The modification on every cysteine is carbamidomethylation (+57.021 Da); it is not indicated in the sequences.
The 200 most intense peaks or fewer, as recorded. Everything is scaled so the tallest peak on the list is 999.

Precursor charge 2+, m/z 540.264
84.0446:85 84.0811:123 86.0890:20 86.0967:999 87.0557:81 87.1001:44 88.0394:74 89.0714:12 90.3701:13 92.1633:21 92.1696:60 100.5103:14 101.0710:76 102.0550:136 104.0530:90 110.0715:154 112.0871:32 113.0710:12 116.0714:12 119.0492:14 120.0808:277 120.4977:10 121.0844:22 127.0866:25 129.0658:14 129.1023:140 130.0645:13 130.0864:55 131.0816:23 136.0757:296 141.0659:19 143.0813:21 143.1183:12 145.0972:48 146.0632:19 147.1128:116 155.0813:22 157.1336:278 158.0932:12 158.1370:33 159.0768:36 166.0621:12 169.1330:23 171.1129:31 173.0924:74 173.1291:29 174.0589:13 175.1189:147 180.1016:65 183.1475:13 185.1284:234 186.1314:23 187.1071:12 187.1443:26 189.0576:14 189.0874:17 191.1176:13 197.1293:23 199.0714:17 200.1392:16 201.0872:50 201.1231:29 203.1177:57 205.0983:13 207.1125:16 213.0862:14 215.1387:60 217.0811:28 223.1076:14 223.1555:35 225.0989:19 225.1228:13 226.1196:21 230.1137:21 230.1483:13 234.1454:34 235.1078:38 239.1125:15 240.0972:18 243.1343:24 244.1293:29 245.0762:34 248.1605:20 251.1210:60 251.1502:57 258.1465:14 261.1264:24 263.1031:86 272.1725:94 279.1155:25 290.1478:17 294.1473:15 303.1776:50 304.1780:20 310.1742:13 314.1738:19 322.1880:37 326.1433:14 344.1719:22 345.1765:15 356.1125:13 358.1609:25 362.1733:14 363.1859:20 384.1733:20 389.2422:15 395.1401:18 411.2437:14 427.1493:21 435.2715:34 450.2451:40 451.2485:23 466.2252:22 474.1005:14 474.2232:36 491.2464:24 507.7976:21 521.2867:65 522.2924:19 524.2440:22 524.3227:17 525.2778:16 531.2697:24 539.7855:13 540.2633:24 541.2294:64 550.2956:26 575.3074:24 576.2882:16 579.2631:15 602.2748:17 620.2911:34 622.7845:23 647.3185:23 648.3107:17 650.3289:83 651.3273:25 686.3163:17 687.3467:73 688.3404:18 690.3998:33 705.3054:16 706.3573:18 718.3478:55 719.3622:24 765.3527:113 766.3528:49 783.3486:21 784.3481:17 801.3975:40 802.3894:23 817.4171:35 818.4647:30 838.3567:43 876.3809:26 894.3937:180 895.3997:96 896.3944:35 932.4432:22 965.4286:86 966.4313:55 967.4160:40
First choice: LAEDEAFQR with an M+1 precursor
Conf.: 90%
Also possible: FDVAAEHYK (5%)
More than one sequence is compatible with the scan.
Elemental formula: C46H71N13O17; Explained intensity: 47%; Backbone bonds with an ion: 8 of 8; Measured neutral mass: 1078.513 Da (M+1 peak); Residues whose order the peaks leave open: none
Peak labels (best match): 86.0967 Imm-L/I, 157.1336 a2, 120.0808 Imm-F, 185.1284 b2, 894.3937 y7, 175.1189 y1, 102.0550 Imm-E, 765.3527 y6, 895.3997 y7 iso1, 965.4286 y8, 84.0446 Imm-E-18, 650.3289 y5, 101.0710 Imm-Q, 88.0394 Imm-D, 173.0924 internal AE-28, 521.2867 y4, 966.4313 y8 iso1, 201.0872 internal AE, 303.1776 y2, 766.3528 y6 iso1, 87.1001 Imm-L/I iso1, 450.2451 y3, 245.0762 internal ED, 158.1370 a2 iso1, 112.0871 Imm-R-17, 217.0811 internal ED-28, 876.3809 y7-18, 651.3273 y5 iso1, 186.1314 b2 iso1, 451.2485 y3 iso1, 121.0844 Imm-F iso1, 304.1780 y2 iso1, 314.1738 b3, 522.2924 y4 iso1, 158.0932 y1-17
Likely co-fragmented peptide: HLAIDSSNYEQESK/3 at m/z 540.92, with 147.1128 y1, 234.1454 y2, 251.1502 b2, 322.1880 b3, 363.1859 y3, 435.2715 b4, 491.2464 y4, 550.2956 b5, 620.2911 y5, 783.3486 y6

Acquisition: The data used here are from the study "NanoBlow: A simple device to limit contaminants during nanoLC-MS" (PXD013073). Derived from Mus musculus. Experimental condition: material: brain tryptic digest; dose: 100 ng peptide injected. The sample was digested using trypsin. MS2 spectra: HCD, acquired on Q Exactive.